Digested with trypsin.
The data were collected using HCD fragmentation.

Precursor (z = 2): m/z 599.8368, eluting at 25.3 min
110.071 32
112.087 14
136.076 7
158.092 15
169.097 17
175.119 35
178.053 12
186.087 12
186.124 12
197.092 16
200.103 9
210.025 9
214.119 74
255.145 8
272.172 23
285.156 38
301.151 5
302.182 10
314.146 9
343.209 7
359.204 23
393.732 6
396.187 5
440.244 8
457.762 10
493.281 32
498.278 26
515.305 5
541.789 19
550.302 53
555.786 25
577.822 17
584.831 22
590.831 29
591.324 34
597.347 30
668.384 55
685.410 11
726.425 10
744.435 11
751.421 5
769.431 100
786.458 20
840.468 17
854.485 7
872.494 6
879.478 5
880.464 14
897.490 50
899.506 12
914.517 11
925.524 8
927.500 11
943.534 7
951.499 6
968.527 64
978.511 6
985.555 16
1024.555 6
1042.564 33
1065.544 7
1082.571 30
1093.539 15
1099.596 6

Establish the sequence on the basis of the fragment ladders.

The precursor appears at m/z 599.8368 with charge 2+; its neutral mass is 1197.659 Da.

y ions, from the C-terminus, starting at water plus a proton (19.018):
y1 175.119: +156.101 = R
y2 272.172: +97.053 = P
y3 359.204: +87.032 = S
y4 515.305: +156.101 = R
y6 685.410: +170.105 = possibly A + V, or G + L/I (order not shown)
y7 786.458: +101.048 = T
y8 914.517: +128.059 = Q
y9 985.555: +71.038 = A
y10 1099.596: +114.041 = N
Mass difference, last y ion to MH+: 99.07 = V

b fragments, read from the N-terminus, starting with one proton (1.007):
b2 214.119: +213.112 = possibly G + R, or N + V (order not shown)
b3 285.156: +71.037 = A
b(n) 840.468: +555.312 = a gap, left open
b(n) 927.500: +87.032 = S
b(n) 1024.555: +97.055 = P
Remainder from the last b ion to MH+ minus water: 156.10 = R

That gives VNAQT[gap 170.105]RSPR; these steps do not settle the rest.

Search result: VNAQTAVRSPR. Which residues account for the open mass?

The gap of 170.105 is AV, calculated 170.106.
Total: 1197.658 Da calculated, 1197.659 Da from the precursor.

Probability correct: 99%
Peak annotations: 112.087 (Imm-R-NH3) | 158.092 (y1-NH3) | 175.119 (y1) | 186.087 (internal NA) | 186.124 (a2) | 197.092 (b2-NH3) | 200.103 (internal AQ) | 214.119 (b2) | 255.145 (y2-NH3) | 272.172 (y2) | 285.156 (b3) | 301.151 (internal AQT) | 314.146 (internal NAQ) | 343.209 (y6 2+) | 359.204 (y3) | 393.732 (y7 2+) | 396.187 (b4-NH3) | 457.762 (y8 2+) | 493.281 (y9 2+) | 498.278 (y4-NH3) | 515.305 (y4) | 541.789 (y10-NH3 2+) | 550.302 (y10 2+) | 590.831 (precursor-H2O 2+) | 591.324 (precursor-NH3 2+) | 597.347 (y5-NH3) | 668.384 (y6-NH3) | 685.410 (y6) | 769.431 (y7-NH3) | 786.458 (y7) | 840.468 (b8) | 897.490 (y8-NH3) | 899.506 (a9) | 914.517 (y8) | 927.500 (b9) | 968.527 (y9-NH3) | 985.555 (y9) | 1024.555 (b10) | 1082.571 (y10-NH3) | 1099.596 (y10)